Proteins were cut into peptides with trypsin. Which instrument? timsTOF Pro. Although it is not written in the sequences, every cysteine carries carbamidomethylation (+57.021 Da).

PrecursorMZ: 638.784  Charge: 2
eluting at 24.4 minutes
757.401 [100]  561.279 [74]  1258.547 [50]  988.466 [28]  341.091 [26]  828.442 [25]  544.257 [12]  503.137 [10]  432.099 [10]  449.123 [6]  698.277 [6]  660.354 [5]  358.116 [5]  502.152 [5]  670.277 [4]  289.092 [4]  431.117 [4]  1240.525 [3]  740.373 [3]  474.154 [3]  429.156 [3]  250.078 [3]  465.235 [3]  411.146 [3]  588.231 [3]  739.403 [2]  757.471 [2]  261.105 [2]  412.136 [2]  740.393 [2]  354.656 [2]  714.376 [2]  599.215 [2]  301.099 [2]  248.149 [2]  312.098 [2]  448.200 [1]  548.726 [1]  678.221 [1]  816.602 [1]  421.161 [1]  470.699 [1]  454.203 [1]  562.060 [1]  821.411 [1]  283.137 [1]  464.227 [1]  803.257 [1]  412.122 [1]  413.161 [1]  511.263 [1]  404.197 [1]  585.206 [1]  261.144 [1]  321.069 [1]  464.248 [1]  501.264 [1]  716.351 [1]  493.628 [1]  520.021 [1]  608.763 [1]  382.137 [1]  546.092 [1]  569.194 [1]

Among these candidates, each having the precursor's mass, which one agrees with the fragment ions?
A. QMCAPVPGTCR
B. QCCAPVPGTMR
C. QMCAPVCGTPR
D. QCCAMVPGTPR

B. Matched b and y ions per candidate: 1 for A, 8 for B, 1 for C and 5 for D.

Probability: 0.99
Explained peaks:
y7 757.401
y5 561.279
y9 988.466
y8 828.442
y5-NH3 544.257
b4-NH3 503.137
b3-NH3 432.099
b3 449.123
b6-H2O 698.277
y6 660.354
b4-H2O 502.152
b2 289.092
b3-H2O 431.117
y7-NH3 740.373
y7-H2O 739.403
a2 261.105
b5-H2O 599.215
y4 464.227
int. CC 321.069